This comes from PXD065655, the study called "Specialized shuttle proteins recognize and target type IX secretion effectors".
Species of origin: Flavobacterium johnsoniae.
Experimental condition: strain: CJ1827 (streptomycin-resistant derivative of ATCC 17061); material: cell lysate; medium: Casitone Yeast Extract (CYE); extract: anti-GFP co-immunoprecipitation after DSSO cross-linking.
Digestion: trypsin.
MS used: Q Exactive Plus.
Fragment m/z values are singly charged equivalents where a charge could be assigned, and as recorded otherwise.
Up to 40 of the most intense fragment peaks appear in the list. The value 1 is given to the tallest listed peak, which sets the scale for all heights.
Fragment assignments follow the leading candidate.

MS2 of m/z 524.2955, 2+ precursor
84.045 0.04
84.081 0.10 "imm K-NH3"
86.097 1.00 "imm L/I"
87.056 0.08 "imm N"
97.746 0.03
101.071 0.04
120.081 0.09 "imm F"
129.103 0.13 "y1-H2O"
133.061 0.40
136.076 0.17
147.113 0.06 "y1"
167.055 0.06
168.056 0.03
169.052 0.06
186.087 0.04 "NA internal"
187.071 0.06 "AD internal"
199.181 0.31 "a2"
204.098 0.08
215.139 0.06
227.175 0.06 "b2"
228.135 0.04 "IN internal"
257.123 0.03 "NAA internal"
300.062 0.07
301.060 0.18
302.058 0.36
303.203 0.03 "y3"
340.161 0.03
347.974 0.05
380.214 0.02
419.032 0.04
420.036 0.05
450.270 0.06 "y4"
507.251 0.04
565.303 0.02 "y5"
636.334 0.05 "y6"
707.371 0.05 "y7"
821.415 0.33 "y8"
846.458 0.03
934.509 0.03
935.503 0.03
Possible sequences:
#1 IINAADFGVK (0.99)
Mods: none; Mass error: +0.4 ppm; Cleavages seen: 7 of 9; From protein: Pectate lyase superfamily protein domain-containing protein (SAMN05444388_11268, A0A1M5TWR4); Protein positions: 56-65; Measured neutral mass: 1046.576 Da